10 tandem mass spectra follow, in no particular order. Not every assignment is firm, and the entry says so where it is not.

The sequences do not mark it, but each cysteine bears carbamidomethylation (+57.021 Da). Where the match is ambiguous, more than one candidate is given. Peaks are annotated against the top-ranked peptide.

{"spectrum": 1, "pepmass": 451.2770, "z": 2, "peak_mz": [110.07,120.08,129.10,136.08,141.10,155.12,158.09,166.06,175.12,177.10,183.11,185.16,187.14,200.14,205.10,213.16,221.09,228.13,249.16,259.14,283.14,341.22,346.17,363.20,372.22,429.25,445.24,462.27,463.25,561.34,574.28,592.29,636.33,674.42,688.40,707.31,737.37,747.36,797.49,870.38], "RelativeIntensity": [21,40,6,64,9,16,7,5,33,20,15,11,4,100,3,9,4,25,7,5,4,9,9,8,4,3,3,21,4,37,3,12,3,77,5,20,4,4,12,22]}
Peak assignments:
175.12: y1 +R
363.20: y3 +ST
462.27: y4 +V
561.34: y5 +V
674.42: y6 +L
228.13: b2 +NI
341.22: b3 +L
158.09: y1-NH3
259.14: y2-NH3
346.17: y3-NH3
445.24: y4-NH3
200.14: a2
185.16: int(LV-CO)
213.16: int(LV)
Putative peptide: NILVVSTR
Conf.: strong, 90%
Theoretical neutral mass: 900.5393 Da | Residues whose order the peaks leave open: N1-I2, S6-T7

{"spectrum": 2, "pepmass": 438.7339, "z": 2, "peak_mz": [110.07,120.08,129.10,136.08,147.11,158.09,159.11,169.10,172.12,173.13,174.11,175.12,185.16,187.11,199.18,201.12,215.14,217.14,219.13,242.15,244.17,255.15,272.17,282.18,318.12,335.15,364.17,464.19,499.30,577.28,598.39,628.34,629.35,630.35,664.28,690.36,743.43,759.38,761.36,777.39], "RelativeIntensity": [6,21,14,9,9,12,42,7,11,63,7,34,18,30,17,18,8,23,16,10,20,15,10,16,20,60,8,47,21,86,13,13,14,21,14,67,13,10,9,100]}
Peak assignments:
175.12: y1 +R
335.15: y2 +C
464.19: y3 +E
577.28: y4 +L
690.36: y5 +L
777.39: y6 +S
187.11: b2 +VS
158.09: y1-NH3
318.12: y2-NH3
759.38: y6-H2O
169.10: b2-H2O
282.18: b3-H2O
159.11: a2
173.13: int(SL-CO)
201.12: int(SL)
Putative peptide: VSLLECR
Conf.: very strong, 98%
Theoretical neutral mass: 875.4535 Da | Protein: Cyclic GMP-AMP synthase-like receptor (LOC118261912, A0A2H1W736) | Protein positions: 453-459 | Taxon: Spodoptera frugiperda | Residues whose order the peaks leave open: none

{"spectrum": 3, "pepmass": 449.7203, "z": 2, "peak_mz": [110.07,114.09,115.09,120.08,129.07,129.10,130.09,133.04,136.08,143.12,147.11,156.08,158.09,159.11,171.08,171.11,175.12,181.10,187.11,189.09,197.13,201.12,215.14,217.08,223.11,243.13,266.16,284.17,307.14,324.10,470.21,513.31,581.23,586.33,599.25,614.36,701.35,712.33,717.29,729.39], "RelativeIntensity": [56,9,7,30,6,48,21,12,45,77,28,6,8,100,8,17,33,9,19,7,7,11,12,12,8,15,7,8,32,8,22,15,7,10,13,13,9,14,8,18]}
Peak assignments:
147.11: y1 +K
307.14: y2 +C
470.21: y3 +Y
599.25: y4 +E
712.33: y5 +I
187.11: b2 +SV
129.10: y1-H2O
130.09: y1-NH3
581.23: y4-H2O
159.11: a2
133.04: imm(C(cam))
136.08: imm(Y)
Putative peptide: SVIEYCK
Conf.: strong, 90%
Theoretical neutral mass: 897.4266 Da | Residues whose order the peaks leave open: S1-V2

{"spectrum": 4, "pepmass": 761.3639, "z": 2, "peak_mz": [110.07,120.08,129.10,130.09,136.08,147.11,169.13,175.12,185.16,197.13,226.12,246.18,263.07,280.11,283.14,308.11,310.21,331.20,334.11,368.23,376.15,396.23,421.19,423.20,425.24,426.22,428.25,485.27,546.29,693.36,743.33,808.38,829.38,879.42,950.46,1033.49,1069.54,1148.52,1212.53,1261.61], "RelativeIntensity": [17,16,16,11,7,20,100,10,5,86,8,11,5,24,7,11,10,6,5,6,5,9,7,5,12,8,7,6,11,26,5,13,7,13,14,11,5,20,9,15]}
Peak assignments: none
Putative peptide: no reliable match

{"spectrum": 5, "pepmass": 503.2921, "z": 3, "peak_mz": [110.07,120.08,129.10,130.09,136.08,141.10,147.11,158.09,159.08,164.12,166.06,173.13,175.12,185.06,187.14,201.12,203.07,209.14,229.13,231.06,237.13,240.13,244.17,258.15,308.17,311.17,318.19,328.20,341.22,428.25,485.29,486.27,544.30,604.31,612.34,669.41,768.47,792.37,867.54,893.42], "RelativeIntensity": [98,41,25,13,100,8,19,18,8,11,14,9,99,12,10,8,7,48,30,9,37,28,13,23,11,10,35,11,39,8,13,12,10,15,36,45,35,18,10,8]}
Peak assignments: none
Putative peptide: no peptide assigned

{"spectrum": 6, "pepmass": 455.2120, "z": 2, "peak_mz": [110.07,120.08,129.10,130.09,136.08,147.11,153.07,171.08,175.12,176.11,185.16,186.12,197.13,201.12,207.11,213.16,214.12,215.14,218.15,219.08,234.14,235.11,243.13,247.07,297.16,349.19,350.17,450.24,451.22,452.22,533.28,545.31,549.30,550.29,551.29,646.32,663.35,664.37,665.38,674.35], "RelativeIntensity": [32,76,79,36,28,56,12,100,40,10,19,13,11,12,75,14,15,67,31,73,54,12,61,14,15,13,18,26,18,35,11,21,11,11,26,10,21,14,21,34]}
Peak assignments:
147.11: y1 +K
218.15: y2 +A
349.19: y3 +M
450.24: y4 +T
549.30: y5 +V
663.35: y6 +N
247.07: b2 +DM
129.10: y1-H2O
130.09: y1-NH3
201.12: y2-NH3
646.32: y6-NH3
219.08: a2
Putative peptide: DMNVTMAK
Conf.: very strong, 98%
Theoretical neutral mass: 908.4096 Da | Residues whose order the peaks leave open: D1-M2

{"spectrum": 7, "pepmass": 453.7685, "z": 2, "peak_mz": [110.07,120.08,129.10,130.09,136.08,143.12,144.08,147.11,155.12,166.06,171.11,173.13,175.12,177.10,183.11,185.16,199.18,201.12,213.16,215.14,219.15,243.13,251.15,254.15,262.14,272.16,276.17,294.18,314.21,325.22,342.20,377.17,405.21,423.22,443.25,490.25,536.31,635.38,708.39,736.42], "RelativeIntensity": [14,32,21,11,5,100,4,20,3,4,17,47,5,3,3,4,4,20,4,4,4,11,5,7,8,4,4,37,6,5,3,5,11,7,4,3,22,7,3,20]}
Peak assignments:
147.11: y1 +K
294.18: y2 +F
423.22: y3 +E
536.31: y4 +L
635.38: y5 +V
736.42: y6 +T
171.11: b2 +GI
272.16: b3 +T
129.10: y1-H2O
130.09: y1-NH3
276.17: y2-H2O
405.21: y3-H2O
254.15: b3-H2O
143.12: a2
173.13: int(TV-CO)
183.11: int(TV-H2O)
185.16: int(VL-CO)
201.12: int(TV)
213.16: int(VL)
215.14: int(IT)
243.13: int(LE)
314.21: int(ITV)
342.20: int(VLE)
443.25: int(TVLE)
120.08: imm(F)
Putative peptide: GITVLEFK
Conf.: very strong, 98%
Theoretical neutral mass: 905.5222 Da | Residues whose order the peaks leave open: G1-I2

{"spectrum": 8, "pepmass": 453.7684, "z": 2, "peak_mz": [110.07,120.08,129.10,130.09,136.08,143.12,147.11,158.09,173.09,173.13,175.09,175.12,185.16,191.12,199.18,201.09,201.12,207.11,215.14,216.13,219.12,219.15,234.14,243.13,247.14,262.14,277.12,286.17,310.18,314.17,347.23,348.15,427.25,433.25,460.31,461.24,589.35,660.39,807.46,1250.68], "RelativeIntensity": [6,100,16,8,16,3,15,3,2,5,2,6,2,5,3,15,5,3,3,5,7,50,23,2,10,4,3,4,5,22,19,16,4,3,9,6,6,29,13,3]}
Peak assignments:
147.11: y1 +K
234.14: y2 +S
347.23: y3 +L
460.31: y4 +I
589.35: y5 +E
660.39: y6 +A
807.46: y7 +F
247.14: b2 +VF
129.10: y1-H2O
130.09: y1-NH3
216.13: y2-H2O
286.17: y5-H2O++
219.15: a2
173.09: int(AE-CO)
173.13: int(LS-CO)
201.09: int(AE)
201.12: int(LS)
215.14: int(EI-CO)
243.13: int(EI)
314.17: int(AEI)
348.15: int(FAE)
427.25: int(AEIL)
461.24: int(FAEI)
120.08: imm(F)
Putative peptide: VFAEILSK
Conf.: very strong, 99%
Theoretical neutral mass: 905.5222 Da | Residues whose order the peaks leave open: none

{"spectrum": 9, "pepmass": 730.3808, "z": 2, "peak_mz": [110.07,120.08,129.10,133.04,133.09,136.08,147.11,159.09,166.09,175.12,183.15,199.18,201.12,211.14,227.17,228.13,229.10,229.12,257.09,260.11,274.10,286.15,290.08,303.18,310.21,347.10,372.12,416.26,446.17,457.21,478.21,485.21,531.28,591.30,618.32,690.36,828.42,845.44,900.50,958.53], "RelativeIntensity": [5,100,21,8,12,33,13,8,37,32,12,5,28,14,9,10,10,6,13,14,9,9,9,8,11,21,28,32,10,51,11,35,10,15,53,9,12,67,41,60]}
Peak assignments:
175.12: y1 +R
303.18: y2 +Q
416.26: y3 +I
531.28: y4 +D
618.32: y5 +S
845.44: y7 +NI
958.53: y8 +L
286.15: y2-NH3
828.42: y7-NH3
133.04: a1
Putative peptide: CLDILNISDIQR
Conf.: very strong, 98%
Theoretical neutral mass: 1458.7501 Da | Residues whose order the peaks leave open: C1-I4, N6-I7

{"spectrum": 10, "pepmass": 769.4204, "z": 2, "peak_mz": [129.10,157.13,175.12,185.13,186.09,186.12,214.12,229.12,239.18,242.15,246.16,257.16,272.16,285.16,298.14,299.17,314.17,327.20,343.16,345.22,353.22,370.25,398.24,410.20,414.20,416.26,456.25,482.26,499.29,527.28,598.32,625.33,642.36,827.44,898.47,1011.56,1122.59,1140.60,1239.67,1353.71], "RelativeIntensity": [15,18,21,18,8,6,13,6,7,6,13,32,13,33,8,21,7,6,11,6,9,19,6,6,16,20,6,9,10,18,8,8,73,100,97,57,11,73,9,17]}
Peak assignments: none
Putative peptide: no confident match

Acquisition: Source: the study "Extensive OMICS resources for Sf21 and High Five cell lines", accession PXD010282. Species listed for the study: Spodoptera frugiperda and Trichoplusia ni. Digest: trypsin. Charge deconvolution was applied to those fragments whose charge was readable.